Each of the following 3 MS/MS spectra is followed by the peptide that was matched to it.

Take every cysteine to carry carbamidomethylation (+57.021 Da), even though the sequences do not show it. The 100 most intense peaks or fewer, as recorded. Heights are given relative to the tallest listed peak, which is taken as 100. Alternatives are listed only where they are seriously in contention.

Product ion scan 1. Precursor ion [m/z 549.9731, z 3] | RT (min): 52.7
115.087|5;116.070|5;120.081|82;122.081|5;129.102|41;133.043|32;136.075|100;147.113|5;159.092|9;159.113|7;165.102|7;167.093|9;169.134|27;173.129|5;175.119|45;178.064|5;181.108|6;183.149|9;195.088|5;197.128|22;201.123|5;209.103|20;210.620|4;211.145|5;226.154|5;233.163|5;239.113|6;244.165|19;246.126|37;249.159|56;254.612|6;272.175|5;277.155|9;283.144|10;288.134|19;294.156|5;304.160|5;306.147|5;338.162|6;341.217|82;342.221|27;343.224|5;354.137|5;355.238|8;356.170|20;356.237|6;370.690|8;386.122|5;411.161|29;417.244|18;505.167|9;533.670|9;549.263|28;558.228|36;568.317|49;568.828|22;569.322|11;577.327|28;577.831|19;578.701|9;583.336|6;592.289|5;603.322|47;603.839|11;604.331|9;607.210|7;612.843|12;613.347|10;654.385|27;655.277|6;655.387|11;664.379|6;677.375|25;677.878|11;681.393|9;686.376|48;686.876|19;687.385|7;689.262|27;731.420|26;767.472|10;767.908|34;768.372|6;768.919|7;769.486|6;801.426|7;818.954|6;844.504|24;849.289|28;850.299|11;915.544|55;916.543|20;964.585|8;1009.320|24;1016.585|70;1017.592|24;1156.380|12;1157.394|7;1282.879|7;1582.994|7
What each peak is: 175.12 y1 | 304.16 y2 | 417.24 y3 | 603.32 y4 | 731.42 y5 | 844.50 y6 | 915.54 y7 | 1016.59 y8 | 577.33 y9++ | 612.84 y10++ | 686.38 y11++ | 767.91 y12++ | 277.16 b2 | 568.32 y9-H2O++ | 603.84 y10-H2O++ | 677.38 y11-H2O++ | 249.16 a2 | 181.11 internal AH-CO | 209.10 internal AH | 239.11 internal HT | 356.17 internal FAH | 120.08 immonium F | 136.08 immonium Y | 159.09 immonium W | 577.83 y9++ 13C | 604.33 y4 13C | 613.35 y10++ 13C | 677.88 y11-H2O++ 13C | 686.88 y11++ 13C | 916.54 y7 13C | 1017.59 y8 13C
First choice: IYFAHTALKWIER
Probability: 99%
Elemental formula: C80H118N20O18
Calculated monoisotopic mass: 1646.8933 Da
Order not fixed by the main ion series: none

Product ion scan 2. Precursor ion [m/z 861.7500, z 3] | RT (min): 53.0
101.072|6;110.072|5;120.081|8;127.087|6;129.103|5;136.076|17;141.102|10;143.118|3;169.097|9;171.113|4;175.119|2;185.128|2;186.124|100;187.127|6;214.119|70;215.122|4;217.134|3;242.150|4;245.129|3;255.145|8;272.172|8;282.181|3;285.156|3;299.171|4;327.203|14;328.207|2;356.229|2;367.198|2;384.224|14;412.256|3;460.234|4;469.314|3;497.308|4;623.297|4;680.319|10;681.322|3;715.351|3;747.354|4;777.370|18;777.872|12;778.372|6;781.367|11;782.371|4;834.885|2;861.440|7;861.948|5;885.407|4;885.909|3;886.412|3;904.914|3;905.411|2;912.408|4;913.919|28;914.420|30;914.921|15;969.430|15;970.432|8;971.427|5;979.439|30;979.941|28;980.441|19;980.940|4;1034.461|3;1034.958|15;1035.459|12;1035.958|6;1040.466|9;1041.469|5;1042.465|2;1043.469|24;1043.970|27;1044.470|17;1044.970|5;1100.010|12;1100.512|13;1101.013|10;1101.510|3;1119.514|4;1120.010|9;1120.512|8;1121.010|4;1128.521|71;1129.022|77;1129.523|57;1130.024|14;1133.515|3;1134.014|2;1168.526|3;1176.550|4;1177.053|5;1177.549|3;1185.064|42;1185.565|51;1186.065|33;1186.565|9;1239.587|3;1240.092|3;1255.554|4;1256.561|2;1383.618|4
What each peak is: 175.12 y1 | 272.17 y2 | 460.23 y4 | 623.30 y5 | 680.32 y6 | 781.37 y7 | 912.41 y8 | 969.43 y9 | 1040.47 y10 | 1168.53 y11 | 1255.55 y12 | 1383.62 y14 | 214.12 b2 | 327.20 b3 | 384.22 b4 | 497.31 b5 | 255.15 y2-NH3 | 1034.96 y20-H2O++ | 1120.01 y22-H2O++ | 1176.55 y23-H2O++ | 367.20 b4-NH3 | 186.12 a2 | 356.23 a4 | 469.31 a5 | 143.12 internal IG-CO | 171.11 internal IG | 242.15 internal LQ | 299.17 internal GLQ | 412.26 internal IGLQ | 101.07 immonium Q | 136.08 immonium Y | 187.13 a2 13C | 215.12 b2 13C | 328.21 b3 13C | 681.32 y6 13C | 782.37 y7 13C | 970.43 y9 13C | 971.43 y9 13C2 | 1035.46 y20-H2O++ 13C | 1035.96 y20-H2O++ 13C2 | 1041.47 y10 13C | 1042.47 y10 13C2 | 1120.51 y22-H2O++ 13C | 1121.01 y22-H2O++ 13C2 | 1177.05 y23-H2O++ 13C | 1177.55 y23-H2O++ 13C2 | 1256.56 y12 13C
First choice: NVIGLQM(ox)GTNRGASQAGMTGYGMPR
Probability: 99%
Elemental formula: C105H175N35O35S3
Calculated monoisotopic mass: 2582.2152 Da
Order not fixed by the main ion series: N1-V2, Q6-R11, G12-A13, G22-M23

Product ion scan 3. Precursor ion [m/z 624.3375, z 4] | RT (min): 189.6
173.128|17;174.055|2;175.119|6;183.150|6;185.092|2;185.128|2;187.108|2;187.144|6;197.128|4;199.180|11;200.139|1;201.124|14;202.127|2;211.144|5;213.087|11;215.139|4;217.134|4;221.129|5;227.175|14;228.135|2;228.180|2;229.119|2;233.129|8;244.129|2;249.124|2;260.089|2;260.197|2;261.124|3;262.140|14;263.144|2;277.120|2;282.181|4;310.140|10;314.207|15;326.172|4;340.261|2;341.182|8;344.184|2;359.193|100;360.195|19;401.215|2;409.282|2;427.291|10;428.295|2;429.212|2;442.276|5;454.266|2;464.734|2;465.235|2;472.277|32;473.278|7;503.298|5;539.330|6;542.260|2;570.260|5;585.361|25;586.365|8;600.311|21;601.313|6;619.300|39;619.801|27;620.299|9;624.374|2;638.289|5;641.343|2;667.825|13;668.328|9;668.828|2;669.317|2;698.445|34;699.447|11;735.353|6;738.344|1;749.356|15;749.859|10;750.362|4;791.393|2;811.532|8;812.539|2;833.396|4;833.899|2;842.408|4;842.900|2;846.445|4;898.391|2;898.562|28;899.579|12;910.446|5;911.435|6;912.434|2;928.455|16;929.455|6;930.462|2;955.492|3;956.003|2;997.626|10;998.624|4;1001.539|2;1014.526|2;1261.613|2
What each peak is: 262.14 y2 | 359.19 y3 | 472.28 y4 | 585.36 y5 | 698.45 y6 | 811.53 y7 | 898.56 y8 | 997.63 y9 | 201.12 b2 | 600.31 b5 | 928.46 b8 | 464.73 b8++ | 619.30 b11++ | 667.83 b12++ | 749.36 b13++ | 842.41 b15++ | 955.49 b17++ | 244.13 y2-H2O | 341.18 y3-H2O | 454.27 y4-H2O | 910.45 b8-H2O | 911.44 b8-NH3 | 833.40 b15-H2O++ | 173.13 a2 | 183.15 internal LP-CO | 185.09 internal DP-CO | 187.11 internal VS | 199.18 internal LL-CO | 211.14 internal LP | 213.09 internal DP | 227.18 internal LL | 233.13 internal PY-CO | 261.12 internal PY | 310.14 internal DPP | 314.21 internal SLL | 326.17 internal LPD | 340.26 internal LLL | 360.20 internal PYV | 427.29 internal SLLL | 570.26 internal PPDPY | 202.13 b2 13C | 228.18 internal LL 13C | 263.14 y2 13C | 428.30 internal SLLL 13C | 473.28 y4 13C | 586.37 y5 13C | 601.31 b5 13C | 619.80 b11++ 13C | 620.30 b11++ 13C2 | 668.33 b12++ 13C | 668.83 b12++ 13C2 | 699.45 y6 13C | 749.86 b13++ 13C | 750.36 b13++ 13C2 | 812.54 y7 13C | 833.90 b15-H2O++ 13C | 912.43 b8-NH3 13C | 929.46 b8 13C | 930.46 b8 13C2 | 956.00 b17++ 13C | 998.62 y9 13C
First choice: SLRQN(deam)GRDPPDPYVSLLLLPDK
Probability: 95%
Elemental formula: C111H180N30O35
Calculated monoisotopic mass: 2493.3227 Da
Order not fixed by the main ion series: S1-L2, R3-N5, G6-D8, P9-D11, D21-K22

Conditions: The biological material was derived from Homo sapiens. The peptides come from proteins digested with trypsin. The spectra were recorded with HCD fragmentation.